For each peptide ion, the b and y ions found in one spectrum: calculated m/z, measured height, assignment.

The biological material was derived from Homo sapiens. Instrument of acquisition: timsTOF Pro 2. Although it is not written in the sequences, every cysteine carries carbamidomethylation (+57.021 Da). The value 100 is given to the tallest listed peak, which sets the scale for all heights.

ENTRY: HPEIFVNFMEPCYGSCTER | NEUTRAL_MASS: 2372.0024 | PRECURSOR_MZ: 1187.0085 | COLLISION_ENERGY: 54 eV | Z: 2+
Product m/z & RelativeIntensity [%] & ion \\
235.119 & 75 & b2 \\
364.162 & 67 & b3 \\
477.246 & 46 & b4 \\
565.240 & 100 & y4 \\
624.314 & 43 & b5 \\
723.382 & 65 & b6 \\
837.425 & 26 & b7 \\
872.357 & 46 & y7 \\
984.494 & 33 & b8 \\
1115.534 & 33 & b9 \\
1129.440 & 74 & y9 \\
1244.577 & 21 & b10 \\
1258.483 & 29 & y10 \\
1389.523 & 60 & y11 \\

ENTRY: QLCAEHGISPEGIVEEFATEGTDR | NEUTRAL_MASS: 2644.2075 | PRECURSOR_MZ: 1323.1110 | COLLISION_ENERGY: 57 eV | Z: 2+
Product m/z & RelativeIntensity [%] & ion \\
678.305 & 86 & y6 \\
739.319 & 100 & b6 \\
896.411 & 81 & y8 \\
909.425 & 45 & b8 \\
996.457 & 48 & b9 \\
1222.552 & 31 & b11 \\
1253.564 & 39 & y11 \\

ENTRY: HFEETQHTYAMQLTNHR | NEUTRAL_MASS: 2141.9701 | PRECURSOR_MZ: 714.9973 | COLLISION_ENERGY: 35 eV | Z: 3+
Product m/z & RelativeIntensity [%] & ion \\
285.135 & 48 & b2 \\
505.720 & 50 & b8²⁺ \\
527.268 & 75 & y4 \\
543.220 & 54 & b4 \\
587.252 & 74 & b9²⁺ \\
622.770 & 100 & b10²⁺ \\
640.353 & 90 & y5 \\
644.267 & 55 & b5 \\
768.411 & 83 & y6 \\
772.326 & 44 & b6 \\
808.862 & 53 & b13²⁺ \\
899.452 & 45 & y7 \\
929.929 & 57 & y15²⁺ \\
970.489 & 62 & y8 \\
1003.463 & 49 & y16²⁺ \\
1133.552 & 43 & y9 \\
1173.496 & 43 & b9 \\